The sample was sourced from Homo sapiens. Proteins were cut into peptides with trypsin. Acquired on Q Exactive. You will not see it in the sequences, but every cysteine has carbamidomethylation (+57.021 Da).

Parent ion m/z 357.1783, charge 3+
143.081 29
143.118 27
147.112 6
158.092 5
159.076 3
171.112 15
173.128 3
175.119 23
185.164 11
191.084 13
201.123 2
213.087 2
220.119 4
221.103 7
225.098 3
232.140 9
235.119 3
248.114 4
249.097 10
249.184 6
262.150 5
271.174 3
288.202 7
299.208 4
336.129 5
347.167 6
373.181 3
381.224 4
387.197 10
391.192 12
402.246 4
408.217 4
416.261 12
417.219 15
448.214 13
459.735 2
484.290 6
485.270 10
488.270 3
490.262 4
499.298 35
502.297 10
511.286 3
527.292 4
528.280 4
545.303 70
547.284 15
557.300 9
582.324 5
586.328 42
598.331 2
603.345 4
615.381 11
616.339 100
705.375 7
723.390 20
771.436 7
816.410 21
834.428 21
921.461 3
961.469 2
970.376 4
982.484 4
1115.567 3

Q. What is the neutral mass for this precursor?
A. In daltons, 1068.513, from (m/z − 1.00728) × 3.

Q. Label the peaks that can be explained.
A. 175.12 (y1 +R); 288.20 (y2 +L); 402.25 (y3 +N); 499.30 (y4 +P); 586.33 (y5 +S); 723.39 (y6 +H); 982.48 (y8 +MQ); 448.21 (b8²⁺); 158.09 (y1-NH3); 271.17 (y2-NH3); 705.38 (y6-H2O); 834.43 (y7-NH3); 417.22 (y7-H2O²⁺); 191.08 (a2)

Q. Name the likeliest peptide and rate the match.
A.
  SMQHSPNLR [0.99]

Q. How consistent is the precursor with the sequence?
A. The m/z should be 357.1784 in theory, so the error is -0.4 ppm.

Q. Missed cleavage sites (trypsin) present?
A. No.

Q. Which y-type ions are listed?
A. y1, y2, y3, y4, y5, y6 and y8.

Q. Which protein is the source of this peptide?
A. Nebulette (NEBL, O76041), residues 949 to 957.